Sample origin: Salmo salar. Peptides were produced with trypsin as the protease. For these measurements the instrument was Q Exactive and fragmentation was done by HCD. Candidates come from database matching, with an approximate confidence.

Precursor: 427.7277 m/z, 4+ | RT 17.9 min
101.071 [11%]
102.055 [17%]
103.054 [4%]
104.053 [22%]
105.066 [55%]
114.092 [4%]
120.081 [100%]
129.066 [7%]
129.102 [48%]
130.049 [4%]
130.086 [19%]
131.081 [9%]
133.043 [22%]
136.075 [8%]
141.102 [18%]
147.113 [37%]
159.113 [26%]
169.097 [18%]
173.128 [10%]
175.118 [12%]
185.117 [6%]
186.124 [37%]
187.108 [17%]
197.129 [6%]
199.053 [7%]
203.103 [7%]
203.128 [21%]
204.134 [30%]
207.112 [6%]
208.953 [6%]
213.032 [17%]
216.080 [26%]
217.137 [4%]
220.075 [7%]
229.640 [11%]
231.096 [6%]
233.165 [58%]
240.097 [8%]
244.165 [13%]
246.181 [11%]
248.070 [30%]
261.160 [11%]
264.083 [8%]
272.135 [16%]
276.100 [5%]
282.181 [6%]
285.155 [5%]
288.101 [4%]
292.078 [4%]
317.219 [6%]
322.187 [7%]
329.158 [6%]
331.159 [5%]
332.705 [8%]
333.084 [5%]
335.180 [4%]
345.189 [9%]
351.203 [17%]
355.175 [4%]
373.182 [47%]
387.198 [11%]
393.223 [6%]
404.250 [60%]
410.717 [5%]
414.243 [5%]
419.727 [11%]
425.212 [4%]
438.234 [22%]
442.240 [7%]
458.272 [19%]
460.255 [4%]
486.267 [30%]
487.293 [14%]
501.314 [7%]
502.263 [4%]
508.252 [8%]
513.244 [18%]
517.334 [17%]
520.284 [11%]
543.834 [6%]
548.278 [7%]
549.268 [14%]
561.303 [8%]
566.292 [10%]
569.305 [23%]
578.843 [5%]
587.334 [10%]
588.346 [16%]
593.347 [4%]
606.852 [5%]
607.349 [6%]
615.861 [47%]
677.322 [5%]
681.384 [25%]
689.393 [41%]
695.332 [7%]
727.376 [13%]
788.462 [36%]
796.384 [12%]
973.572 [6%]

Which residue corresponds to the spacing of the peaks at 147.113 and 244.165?
Between the peaks lies a gap of 97.052, matching proline (P), for which the residue mass is 97.053.

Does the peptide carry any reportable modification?
Yes, the peptide has carbamidomethylation on C3 and carbamidomethylation on K8.

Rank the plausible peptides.
VSC[Carbamidomethyl]MGSLK[Carbamidomethyl]VTSTRPK
Chance of being right: 90%

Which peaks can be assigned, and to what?
* 104.053 = imm M
* 129.102 = y1-H2O
* 130.086 = y1-NH3
* 133.043 = imm C(cam)
* 147.113 = y1
* 159.113 = a2
* 169.097 = b2-H2O
* 187.108 = b2
* 244.165 = y2
* 276.100 = internal MGS
* 345.189 = internal STR
* 442.240 = internal STRP
* 487.293 = y8²⁺
* 501.314 = y4
* 543.834 = y9²⁺
* 578.843 = y10-NH3²⁺
* 588.346 = y5
* 606.852 = y11-H2O²⁺
* 607.349 = y11-NH3²⁺
* 615.861 = y11²⁺
* 681.384 = y12²⁺
* 689.393 = y6
* 788.462 = y7
* 973.572 = y8

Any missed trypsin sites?
None.

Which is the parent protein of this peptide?
Complement C3 (LOC106595495, A0A1S3QRL5), residues 559 to 573 (not unique: other genes encoding it, 3).

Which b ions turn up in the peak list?
b2.